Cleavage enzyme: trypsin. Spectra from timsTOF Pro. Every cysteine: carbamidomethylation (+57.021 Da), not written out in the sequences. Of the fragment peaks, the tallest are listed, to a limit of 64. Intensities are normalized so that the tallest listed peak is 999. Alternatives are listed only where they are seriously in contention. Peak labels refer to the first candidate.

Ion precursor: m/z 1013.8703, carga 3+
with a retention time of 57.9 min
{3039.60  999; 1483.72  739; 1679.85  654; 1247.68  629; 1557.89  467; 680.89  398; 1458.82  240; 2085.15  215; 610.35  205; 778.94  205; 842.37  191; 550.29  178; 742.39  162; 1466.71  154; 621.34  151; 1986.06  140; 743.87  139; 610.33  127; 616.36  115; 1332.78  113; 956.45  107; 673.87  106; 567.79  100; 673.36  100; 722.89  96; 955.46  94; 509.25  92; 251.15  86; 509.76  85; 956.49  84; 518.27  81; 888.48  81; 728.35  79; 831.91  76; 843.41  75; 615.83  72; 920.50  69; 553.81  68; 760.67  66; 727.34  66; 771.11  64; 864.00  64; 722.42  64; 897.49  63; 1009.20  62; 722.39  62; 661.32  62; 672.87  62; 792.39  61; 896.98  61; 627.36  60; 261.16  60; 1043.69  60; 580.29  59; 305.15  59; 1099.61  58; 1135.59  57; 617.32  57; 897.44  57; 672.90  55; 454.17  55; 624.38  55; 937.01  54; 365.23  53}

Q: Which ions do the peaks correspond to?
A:
y2	261.16
y8	727.34
y9	842.37
y10	955.46
y15	1483.72
y17	1679.85
y18(2+)	896.98
b2	251.15
b5	550.29
b6	621.34
b8	792.39
b9	920.50
b10(2+)	518.27
b11(2+)	567.79
b12	1247.68
b13(2+)	680.89
b15(2+)	778.94
b19	1986.06
b20	2085.15
b21(2+)	1099.61
y5-NH3	509.25
y15-NH3	1466.71
y17-NH3(2+)	831.91
b12-NH3(2+)	615.83
precursor	3039.60

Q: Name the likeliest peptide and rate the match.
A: HIADLAGNKDVILPVPAFNVIN(+0.98)GGSHAGNK
Certainty: high, 95%
Close rivals: n/a

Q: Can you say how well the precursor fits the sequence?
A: Calc. m/z 1013.8719, error -1.5 ppm.

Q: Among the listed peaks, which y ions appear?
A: y2, y8, y9, y10, y15, y17 and y18.